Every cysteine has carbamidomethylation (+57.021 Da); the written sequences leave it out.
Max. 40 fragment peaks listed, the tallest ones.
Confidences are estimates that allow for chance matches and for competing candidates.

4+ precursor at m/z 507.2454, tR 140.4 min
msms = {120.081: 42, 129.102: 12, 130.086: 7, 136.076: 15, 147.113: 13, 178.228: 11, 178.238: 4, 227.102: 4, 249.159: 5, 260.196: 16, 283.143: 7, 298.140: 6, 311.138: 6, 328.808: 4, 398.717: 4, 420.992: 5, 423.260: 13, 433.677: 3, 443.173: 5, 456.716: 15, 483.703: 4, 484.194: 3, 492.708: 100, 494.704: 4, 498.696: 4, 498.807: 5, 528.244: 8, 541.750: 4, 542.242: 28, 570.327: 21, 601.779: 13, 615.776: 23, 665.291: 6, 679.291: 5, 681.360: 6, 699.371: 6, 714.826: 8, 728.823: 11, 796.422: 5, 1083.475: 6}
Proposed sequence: VGVVQFSNDVFPEFYLK + a calcium ion in place of two protons (+37.947 Da) (site open)
Probability: 0.40
Other possibilities: anything else 0.60
Neutral mass: 2024.952 Da
Assigned peaks:
- imm. F, 120.081
- a2, 129.102
- y1-NH3, 130.086
- imm. Y, 136.076
- y1, 147.113
- y2, 260.196
- y6^2, 398.717
- y3, 423.260
- y4, 570.327
- y5-H2O, 681.360
- y5, 699.371
- y6, 796.422
- b10, 1083.475

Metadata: Sample from Homo sapiens. Sample details: material: annulus fibrosus; treatment: ex vivo explant culture with heavy arginine and lysine in hypoxia (1% oxygen); time: 7 days; medium: arginine- and lysine-free alpha-MEM with 10% dialysed FBS, Arg6 and Lys4. Protease used: trypsin. For these measurements the instrument was Orbitrap Fusion Lumos and fragmentation was done by HCD.